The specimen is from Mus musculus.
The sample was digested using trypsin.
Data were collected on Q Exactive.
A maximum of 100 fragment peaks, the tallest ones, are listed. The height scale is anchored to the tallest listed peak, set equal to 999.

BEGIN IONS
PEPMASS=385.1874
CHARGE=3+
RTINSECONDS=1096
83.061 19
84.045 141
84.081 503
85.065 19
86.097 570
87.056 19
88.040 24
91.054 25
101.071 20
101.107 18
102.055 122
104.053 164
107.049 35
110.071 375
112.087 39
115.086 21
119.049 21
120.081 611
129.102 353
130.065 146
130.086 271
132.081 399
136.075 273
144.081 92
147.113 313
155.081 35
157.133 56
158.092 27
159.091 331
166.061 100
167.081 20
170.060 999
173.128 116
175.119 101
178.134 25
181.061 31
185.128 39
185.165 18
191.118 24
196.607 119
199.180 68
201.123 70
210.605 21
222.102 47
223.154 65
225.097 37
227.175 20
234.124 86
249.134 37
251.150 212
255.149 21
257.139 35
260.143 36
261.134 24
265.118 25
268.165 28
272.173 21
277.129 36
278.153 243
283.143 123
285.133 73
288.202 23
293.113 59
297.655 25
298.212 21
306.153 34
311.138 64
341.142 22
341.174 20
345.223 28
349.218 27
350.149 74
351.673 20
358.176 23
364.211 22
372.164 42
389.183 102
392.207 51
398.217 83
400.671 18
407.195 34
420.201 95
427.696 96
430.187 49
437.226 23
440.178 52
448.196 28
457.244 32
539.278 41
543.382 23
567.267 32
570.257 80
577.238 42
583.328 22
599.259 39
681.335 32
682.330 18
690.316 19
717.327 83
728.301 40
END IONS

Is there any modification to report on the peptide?
The answer is no.

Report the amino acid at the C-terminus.
K = lysine.

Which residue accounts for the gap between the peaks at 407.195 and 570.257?
Here the gap is 163.062, a match for tyrosine (Y) with its residue mass of 163.063.

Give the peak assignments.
{"y(1)": 147.113, "y(2)": 278.153, "y(3)": 407.195, "y(4)": 570.257, "y(5)": 717.327, "y(6)²⁺": 427.696, "b(3)": 437.226, "y(1)-H2O": 129.102, "y(1)-NH3": 130.086, "y(2)-H2O": 260.143, "y(3)-H2O": 389.183, "a(2)": 272.173, "internal LHF": 398.217, "internal FYE": 440.178, "internal HFY": 448.196, "internal HFYE": 577.238, "imm. E-H2O": 84.045, "imm. K-NH3": 84.081, "imm. L/I": 86.097, "imm. K": 101.107, "imm. E": 102.055, "imm. M": 104.053, "imm. H": 110.071, "imm. F": 120.081, "imm. Y": 136.075, "imm. W": 159.091}

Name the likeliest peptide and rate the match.
WLHFYEMK (0.99)

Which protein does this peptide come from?
Ester hydrolase C11orf54 homolog (Q91V76), residues 237 to 244 (not unique: other genes encoding it, 1).

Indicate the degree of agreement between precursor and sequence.
Compared with the calculated m/z (385.1882), the error amounts to -2.0 ppm.

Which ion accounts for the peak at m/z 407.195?
The peak at m/z 407.195 belongs to y(3), i.e. the last 3 residues (EMK), charge 1+.

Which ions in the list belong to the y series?
y1, y2, y3, y4, y5 and y6.